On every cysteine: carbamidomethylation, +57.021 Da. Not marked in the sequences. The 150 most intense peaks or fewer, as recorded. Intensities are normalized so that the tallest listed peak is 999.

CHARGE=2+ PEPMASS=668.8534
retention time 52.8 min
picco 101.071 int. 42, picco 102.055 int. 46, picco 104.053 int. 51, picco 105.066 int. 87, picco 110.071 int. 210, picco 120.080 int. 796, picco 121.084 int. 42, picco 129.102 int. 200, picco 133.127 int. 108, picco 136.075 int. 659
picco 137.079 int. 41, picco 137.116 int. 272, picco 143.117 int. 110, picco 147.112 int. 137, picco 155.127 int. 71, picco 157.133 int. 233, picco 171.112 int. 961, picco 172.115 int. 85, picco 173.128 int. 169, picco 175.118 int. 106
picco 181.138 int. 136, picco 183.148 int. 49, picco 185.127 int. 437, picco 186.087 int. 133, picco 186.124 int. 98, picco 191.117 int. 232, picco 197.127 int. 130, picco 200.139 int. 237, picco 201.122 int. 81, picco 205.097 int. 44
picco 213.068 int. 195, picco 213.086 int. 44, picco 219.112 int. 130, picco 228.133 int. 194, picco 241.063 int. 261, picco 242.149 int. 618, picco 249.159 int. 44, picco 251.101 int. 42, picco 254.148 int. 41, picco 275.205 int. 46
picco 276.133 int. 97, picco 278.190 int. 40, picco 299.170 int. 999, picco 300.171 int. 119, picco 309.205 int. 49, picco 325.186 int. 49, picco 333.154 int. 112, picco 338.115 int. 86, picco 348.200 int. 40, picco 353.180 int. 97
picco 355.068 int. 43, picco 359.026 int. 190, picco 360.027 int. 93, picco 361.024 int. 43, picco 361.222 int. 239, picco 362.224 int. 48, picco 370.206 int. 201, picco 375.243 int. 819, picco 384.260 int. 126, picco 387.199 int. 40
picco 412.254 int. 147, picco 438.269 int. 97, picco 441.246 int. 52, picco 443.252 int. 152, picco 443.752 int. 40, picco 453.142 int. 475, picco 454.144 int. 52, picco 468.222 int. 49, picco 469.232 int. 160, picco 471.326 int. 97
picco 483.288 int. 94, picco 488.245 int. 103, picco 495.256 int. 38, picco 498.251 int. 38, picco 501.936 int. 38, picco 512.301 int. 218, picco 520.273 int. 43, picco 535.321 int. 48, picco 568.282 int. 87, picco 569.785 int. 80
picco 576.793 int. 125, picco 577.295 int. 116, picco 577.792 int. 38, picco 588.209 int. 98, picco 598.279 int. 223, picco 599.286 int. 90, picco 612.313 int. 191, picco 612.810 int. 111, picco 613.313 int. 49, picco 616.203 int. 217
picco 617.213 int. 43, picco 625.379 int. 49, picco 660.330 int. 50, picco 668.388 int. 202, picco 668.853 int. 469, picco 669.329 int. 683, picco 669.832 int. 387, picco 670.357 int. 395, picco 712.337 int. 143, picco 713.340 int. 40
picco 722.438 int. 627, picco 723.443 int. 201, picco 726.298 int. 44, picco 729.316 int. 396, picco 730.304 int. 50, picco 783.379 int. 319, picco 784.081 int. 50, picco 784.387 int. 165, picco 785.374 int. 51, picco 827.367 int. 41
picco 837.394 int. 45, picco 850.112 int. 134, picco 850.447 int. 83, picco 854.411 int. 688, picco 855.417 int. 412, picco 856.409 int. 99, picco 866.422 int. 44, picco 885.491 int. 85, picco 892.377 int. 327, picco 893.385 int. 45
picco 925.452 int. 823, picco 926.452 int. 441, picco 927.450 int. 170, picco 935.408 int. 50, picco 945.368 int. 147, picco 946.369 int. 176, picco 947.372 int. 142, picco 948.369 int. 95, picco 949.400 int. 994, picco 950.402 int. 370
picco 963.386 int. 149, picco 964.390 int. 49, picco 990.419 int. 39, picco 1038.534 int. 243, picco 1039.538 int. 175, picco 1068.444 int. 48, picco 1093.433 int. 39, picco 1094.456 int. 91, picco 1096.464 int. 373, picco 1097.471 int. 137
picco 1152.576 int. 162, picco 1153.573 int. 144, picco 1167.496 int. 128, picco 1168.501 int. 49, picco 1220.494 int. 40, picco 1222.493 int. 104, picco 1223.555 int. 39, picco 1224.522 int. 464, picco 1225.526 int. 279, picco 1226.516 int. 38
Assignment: IANLAAANCYKK
Probability: 0.99
Modified residues: only the fixed ones | Explained intensity: 32% | From protein: Adenosine kinase (ADK, P55263) | Residues: 152-163 | Residues whose order the peaks leave open: N8-C9
Assigned peaks: 299.170: b3, 925.452: y8, 854.411: y7, 136.075: imm Y, 668.853: precursor++, 926.452: y8 isotope, 185.127: b2, 855.417: y7 isotope, 783.379: y6, 1038.534: y9, 157.133: a2, 370.206: int. ANLA, 129.102: y1-H2O, 612.313: y11++, 1039.538: y9 isotope, 927.450: y8 2nd isotope, 784.387: y6 isotope, 1152.576: y10, 412.254: b4, 1153.573: y10 isotope, 712.337: y5, 147.112: y1, 384.260: a4, 576.793: y10++, 300.171: b3 isotope, 577.295: y10++ isotope, 612.810: y11++ isotope, 438.269: y3, 483.288: b5, 568.282: y10-NH3++, 613.313: y11++ 2nd isotope, 275.205: y2, 837.394: y7-NH3, 137.079: imm Y isotope, 713.340: y5 isotope, 577.792: y10++ 2nd isotope

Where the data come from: Origin (species): Homo sapiens. Sample conditions: extract: whole proteome; method: triplex SILAC (light/medium/heavy), basic reversed-phase fractionation, Q Exactive; silac mix: light lenalidomide 1 uM, medium lenalidomide 10 uM, heavy DMSO; fraction: 19. The experiment used HCD for fragmentation.